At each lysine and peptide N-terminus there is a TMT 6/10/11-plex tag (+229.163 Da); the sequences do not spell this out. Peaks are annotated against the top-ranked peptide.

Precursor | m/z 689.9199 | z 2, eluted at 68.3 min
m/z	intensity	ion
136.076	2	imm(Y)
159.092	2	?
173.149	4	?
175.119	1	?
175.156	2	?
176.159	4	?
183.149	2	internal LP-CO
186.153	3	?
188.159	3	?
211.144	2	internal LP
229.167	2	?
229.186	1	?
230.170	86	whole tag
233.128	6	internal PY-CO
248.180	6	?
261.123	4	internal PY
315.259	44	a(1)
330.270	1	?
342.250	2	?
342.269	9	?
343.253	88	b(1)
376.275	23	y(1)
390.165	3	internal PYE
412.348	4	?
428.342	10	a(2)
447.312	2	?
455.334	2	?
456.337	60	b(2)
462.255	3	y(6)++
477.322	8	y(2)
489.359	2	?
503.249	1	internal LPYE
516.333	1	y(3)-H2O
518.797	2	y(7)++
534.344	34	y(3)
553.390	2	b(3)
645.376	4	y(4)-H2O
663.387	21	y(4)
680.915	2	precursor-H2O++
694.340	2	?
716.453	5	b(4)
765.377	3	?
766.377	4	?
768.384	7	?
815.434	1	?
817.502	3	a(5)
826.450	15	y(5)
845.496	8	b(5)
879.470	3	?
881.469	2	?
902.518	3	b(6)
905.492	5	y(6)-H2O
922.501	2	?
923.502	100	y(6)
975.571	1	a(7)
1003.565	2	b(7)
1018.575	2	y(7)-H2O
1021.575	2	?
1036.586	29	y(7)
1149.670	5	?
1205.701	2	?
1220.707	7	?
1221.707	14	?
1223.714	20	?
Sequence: ILPYEGTK
ID confidence: confident
Could also be: n/a
PTMs: only the fixed ones; Calculated monoisotopic mass: 1377.8273 Da; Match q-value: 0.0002; Species: Drosophila melanogaster; Measured neutral mass: 1377.825 Da; Residues whose order the peaks leave open: none

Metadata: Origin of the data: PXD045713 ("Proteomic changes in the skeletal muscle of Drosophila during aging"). Species of origin: Drosophila melanogaster. Experimental condition: run type: fraction series; strain: w1118; material: thorax (skeletal muscle), male; mixed conditions: age 1 week and 8 weeks; fraction: 2. Enzyme: trypsin. Acquired on Orbitrap Fusion with HCD.